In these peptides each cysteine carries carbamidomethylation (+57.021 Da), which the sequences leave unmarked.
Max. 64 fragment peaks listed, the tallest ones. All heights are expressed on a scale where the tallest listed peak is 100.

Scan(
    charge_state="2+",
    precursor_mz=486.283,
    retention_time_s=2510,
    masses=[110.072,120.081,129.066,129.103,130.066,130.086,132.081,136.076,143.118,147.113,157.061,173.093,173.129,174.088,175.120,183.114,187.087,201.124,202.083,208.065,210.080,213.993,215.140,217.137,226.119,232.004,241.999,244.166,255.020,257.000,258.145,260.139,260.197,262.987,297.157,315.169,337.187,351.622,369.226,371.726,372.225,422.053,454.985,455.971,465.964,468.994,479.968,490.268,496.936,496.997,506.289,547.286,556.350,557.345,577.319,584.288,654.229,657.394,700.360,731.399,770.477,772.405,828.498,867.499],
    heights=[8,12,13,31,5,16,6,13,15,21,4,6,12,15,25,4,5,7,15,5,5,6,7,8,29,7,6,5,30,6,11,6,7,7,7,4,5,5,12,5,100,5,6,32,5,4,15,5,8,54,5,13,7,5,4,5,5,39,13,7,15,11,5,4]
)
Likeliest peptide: NSLTALPQK, probability 99%
Modified residues: none; Molecular formula: C42H74N12O14; Intensity explained: 36%; Backbone bonds with an ion: 5 of 8; Species: Homo sapiens; Measured neutral mass: 970.551 Da; Residues the ladder does not order: N1-S2, A5-L6, P7-Q8
Peak identities:
y1	147.113
y3	372.225
y5	556.350
y6	657.394
y7	770.477
b2	202.083
b3	315.169
y1-H2O	129.103
y1-NH3	130.086
y2-NH3	258.145
b3-H2O	297.157
a2	174.088

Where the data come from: This sample is of Homo sapiens origin. The digestion used trypsin. The method of fragmentation was HCD.